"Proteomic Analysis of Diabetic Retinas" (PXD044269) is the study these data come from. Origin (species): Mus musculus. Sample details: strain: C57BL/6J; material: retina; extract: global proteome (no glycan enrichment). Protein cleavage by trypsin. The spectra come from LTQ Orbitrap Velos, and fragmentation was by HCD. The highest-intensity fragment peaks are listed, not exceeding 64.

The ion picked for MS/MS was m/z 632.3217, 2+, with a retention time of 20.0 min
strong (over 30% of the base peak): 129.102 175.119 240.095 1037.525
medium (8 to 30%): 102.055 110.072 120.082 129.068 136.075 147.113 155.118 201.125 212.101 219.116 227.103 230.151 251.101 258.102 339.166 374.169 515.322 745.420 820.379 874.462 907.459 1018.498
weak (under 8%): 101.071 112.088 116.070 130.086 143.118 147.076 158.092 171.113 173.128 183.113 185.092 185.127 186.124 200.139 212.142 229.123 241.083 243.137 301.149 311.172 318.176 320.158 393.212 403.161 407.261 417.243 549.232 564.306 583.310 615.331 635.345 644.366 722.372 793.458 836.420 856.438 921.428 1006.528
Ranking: {"EQVANSAFVE[Methyl]R": 0.90}
Modifications: methylation on E10
Formula: C54H86N16O19
Mass error: +2.6 ppm
Intensity explained: 26%
From protein: Heat shock protein HSP 90-beta (Hsp90ab1, P11499)
Location: 492-502
Neutral mass: 1262.629 Da
Residues whose order the peaks leave open: E1-Q2
Ions assigned:
immonium Q 101.071
a1 102.055
immonium R-NH3 112.088
immonium F 120.082
y1-NH3 158.092
y1 175.119
b2-H2O 240.095
b2-NH3 241.083
b2 258.102
y2-NH3 301.149
y2 318.176
b3-H2O 339.166
y3 417.243
y4 564.306
y5 635.345
y6 722.372
y7 836.420
y8 907.459
y9 1006.528